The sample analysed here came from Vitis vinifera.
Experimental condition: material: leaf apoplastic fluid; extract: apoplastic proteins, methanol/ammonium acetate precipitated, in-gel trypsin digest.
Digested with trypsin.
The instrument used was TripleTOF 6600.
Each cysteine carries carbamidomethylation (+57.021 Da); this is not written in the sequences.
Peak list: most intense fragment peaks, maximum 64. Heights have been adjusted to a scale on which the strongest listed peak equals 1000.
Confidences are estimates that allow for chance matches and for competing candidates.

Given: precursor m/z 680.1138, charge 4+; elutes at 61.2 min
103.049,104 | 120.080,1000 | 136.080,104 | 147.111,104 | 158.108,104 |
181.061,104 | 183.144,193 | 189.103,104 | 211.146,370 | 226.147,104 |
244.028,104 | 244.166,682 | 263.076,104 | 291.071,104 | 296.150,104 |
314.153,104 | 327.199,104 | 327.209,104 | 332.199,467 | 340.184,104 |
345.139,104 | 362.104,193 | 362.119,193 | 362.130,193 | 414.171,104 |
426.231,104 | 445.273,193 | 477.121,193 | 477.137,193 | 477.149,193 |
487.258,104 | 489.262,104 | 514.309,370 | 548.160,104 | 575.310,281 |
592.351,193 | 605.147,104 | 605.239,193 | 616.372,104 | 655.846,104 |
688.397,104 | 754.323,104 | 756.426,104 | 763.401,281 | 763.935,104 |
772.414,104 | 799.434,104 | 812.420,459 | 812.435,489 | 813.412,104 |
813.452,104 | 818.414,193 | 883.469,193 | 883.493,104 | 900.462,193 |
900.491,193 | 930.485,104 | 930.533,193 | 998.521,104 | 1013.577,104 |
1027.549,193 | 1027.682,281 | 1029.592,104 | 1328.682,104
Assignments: immonium F = 120.080, y1 = 147.111, y2 = 244.166, b3 = 327.199, int. PLE = 340.184, int. DTQ = 345.139, int. FPLE = 487.258, y9++ = 514.309, y5 = 575.310, b11-H2O++ = 655.846, y6 = 688.397, b6 = 763.401, b13++ = 772.414, y7-H2O = 799.434, b7-NH3 = 883.469, y16-H2O++ = 900.462, b7 = 900.491, y8 = 930.533, b8 = 1013.577, y9 = 1027.549, b11 = 1328.682
Proposed sequence: LNVLHWHIVDTQSFPLEIPSFPK
Match confidence: very strong
Modified residues: none | Theoretical neutral mass: 2716.4377 Da | Precursor mass error: -4.3 ppm | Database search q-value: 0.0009 | Observed mass: 2716.426 Da